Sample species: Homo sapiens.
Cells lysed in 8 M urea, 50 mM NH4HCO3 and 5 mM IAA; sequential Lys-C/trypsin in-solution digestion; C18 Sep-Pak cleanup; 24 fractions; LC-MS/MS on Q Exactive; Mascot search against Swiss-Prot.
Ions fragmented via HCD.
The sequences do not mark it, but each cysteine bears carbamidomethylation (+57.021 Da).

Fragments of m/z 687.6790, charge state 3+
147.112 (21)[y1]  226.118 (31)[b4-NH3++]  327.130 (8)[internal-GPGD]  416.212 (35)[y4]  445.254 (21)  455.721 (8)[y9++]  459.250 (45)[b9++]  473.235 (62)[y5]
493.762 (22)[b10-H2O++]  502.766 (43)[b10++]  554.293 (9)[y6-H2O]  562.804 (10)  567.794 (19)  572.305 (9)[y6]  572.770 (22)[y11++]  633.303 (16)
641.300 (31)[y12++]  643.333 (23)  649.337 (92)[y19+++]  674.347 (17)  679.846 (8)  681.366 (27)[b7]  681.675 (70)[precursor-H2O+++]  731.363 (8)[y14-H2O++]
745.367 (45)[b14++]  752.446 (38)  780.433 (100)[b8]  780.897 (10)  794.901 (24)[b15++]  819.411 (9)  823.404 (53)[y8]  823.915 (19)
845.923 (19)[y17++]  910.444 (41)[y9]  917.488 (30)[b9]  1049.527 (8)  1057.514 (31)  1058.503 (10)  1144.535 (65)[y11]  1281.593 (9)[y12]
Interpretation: DVRPGGVVHSFSHNVGPGDK
Certainty: 99%
Lower-ranked matches: nothing close
Calculated monoisotopic mass: 2060.0188 Da | Precursor error: -1.8 ppm | Matched intensity: 79% | Bond coverage: 12 of 19 | Species: Homo sapiens | Observed mass: 2060.015 Da